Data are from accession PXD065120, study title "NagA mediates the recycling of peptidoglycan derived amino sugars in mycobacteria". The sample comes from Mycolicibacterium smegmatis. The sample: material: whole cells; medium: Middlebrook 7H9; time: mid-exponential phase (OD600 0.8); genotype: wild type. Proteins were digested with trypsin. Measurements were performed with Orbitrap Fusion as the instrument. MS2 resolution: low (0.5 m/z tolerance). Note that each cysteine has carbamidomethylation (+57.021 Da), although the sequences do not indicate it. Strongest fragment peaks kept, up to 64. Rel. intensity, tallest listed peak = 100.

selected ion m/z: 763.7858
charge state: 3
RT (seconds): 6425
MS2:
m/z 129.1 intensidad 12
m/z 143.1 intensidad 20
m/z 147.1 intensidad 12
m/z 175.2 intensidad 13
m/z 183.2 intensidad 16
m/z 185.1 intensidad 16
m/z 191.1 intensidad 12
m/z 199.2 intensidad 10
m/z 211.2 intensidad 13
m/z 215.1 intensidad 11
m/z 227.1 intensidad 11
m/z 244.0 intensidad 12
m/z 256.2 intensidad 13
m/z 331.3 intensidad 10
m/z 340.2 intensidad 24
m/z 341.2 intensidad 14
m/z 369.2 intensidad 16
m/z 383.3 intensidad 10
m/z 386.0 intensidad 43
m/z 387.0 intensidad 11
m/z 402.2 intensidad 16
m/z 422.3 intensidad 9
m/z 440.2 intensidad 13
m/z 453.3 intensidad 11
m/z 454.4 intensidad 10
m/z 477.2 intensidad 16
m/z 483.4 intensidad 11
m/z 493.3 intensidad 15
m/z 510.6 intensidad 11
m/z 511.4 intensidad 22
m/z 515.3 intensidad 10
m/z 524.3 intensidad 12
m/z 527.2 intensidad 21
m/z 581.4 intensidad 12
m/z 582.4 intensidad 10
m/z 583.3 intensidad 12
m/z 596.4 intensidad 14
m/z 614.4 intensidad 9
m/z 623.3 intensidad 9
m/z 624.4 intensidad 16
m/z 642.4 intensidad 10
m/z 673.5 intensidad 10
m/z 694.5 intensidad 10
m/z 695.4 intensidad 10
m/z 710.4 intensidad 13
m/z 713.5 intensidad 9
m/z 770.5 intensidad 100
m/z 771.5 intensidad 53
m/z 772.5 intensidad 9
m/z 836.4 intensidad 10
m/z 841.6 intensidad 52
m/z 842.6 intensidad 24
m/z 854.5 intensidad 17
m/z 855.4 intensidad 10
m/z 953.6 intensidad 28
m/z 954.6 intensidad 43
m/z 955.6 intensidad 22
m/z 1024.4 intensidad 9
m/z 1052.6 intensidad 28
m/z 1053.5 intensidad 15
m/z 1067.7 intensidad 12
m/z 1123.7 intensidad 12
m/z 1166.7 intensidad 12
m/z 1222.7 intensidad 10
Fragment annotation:
- 147.1: y1 +K
- 331.3: y3 +AL
- 402.2: y4 +A
- 515.3: y5 +L
- 673.5: y7 +GT
- 770.5: y8 +P
- 386.0: y8++
- 841.6: y9 +A
- 954.6: y10 +L
- 1067.7: y11 +L
- 1166.7: y12 +V
- 623.3: b6
- 694.5: b7 +A
- 1024.4: b11
- 1123.7: b12 +V
- 1222.7: b13 +V
- 129.1: y1-H2O
- 143.1: a2
- 771.5: y8 isotope
- 842.6: y9 isotope
- 955.6: y10 isotope
Plausible peptides: {"GIPLELAGESGVVLLAPGTLAALK": "confident, 99%"}
Modifications: none
Molecular formula: C105H181N25O31
Calculated mass: 2288.3355 Da
Intensity explained: 46%
Backbone bonds with an ion: 13 of 23
Organism: Mycolicibacterium smegmatis
Measured neutral mass: 2288.336 Da